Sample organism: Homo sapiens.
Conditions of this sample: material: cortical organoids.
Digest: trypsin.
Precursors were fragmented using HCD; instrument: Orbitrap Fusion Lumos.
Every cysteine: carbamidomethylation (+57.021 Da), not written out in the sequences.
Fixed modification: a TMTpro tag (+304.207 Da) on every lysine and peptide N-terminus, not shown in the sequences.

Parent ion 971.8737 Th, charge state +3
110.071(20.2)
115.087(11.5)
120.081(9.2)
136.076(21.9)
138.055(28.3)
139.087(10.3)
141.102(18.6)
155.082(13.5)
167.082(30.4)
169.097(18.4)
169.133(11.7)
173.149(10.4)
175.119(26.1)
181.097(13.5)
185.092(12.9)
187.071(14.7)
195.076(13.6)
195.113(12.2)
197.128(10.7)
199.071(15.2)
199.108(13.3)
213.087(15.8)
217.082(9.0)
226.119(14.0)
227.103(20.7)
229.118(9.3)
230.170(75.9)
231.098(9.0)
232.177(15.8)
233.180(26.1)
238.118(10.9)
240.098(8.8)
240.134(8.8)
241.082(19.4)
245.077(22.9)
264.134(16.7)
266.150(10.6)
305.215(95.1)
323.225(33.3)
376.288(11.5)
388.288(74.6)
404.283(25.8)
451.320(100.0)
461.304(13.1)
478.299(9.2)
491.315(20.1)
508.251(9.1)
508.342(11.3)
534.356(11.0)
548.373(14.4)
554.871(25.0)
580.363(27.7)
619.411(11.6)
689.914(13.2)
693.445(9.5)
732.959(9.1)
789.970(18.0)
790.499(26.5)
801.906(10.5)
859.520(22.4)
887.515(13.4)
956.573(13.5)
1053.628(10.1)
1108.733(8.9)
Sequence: VSPSKSPSLSPSPPS[+79.9663]PLEK, 0.98
Modified residues: phosphorylation on S15
Formula: C109[13C]21H217N24[15N]6O41P
Calculated monoisotopic mass: 2912.6082 Da
Error: -3.1 ppm
Matched intensity: 31%
Protein match: Microtubule-associated protein 1B (MAP1B, P46821)
Location: 1251-1269
Taxon: Homo sapiens
Residues the ladder does not order: P3-S8, L9-S10, P11-S15
Ion assignments:
110.071(20.2) "unknown"
115.087(11.5) "unknown"
120.081(9.2) "unknown"
136.076(21.9) "unknown"
138.055(28.3) "unknown"
139.087(10.3) "unknown"
141.102(18.6) "unknown"
155.082(13.5) "unknown"
167.082(30.4) "unknown"
169.097(18.4) "unknown"
169.133(11.7) "unknown"
173.149(10.4) "unknown"
175.119(26.1) "unknown"
181.097(13.5) "unknown"
185.092(12.9) "unknown"
187.071(14.7) "unknown"
195.076(13.6) "unknown"
195.113(12.2) "unknown"
197.128(10.7) "unknown"
199.071(15.2) "unknown"
199.108(13.3) "unknown"
213.087(15.8) "unknown"
217.082(9.0) "unknown"
226.119(14.0) "unknown"
227.103(20.7) "unknown"
229.118(9.3) "unknown"
230.170(75.9) "unknown"
231.098(9.0) "unknown"
232.177(15.8) "unknown"
233.180(26.1) "unknown"
238.118(10.9) "unknown"
240.098(8.8) "unknown"
240.134(8.8) "unknown"
241.082(19.4) "unknown"
245.077(22.9) "unknown"
264.134(16.7) "unknown"
266.150(10.6) "unknown"
305.215(95.1) "intact tag"
323.225(33.3) "unknown"
376.288(11.5) "a1"
388.288(74.6) "unknown"
404.283(25.8) "b1"
451.320(100.0) "y1"
461.304(13.1) "unknown"
478.299(9.2) "unknown"
491.315(20.1) "b2"
508.251(9.1) "unknown"
508.342(11.3) "unknown"
534.356(11.0) "unknown"
548.373(14.4) "unknown"
554.871(25.0) "unknown"
580.363(27.7) "y2"
619.411(11.6) "unknown"
689.914(13.2) "b8^2"
693.445(9.5) "y3"
732.959(9.1) "unknown"
789.970(18.0) "b10^2"
790.499(26.5) "y4"
801.906(10.5) "unknown"
859.520(22.4) "y5-H3PO4"
887.515(13.4) "unknown"
956.573(13.5) "y6-H3PO4"
1053.628(10.1) "y7-H3PO4"
1108.733(8.9) "unknown"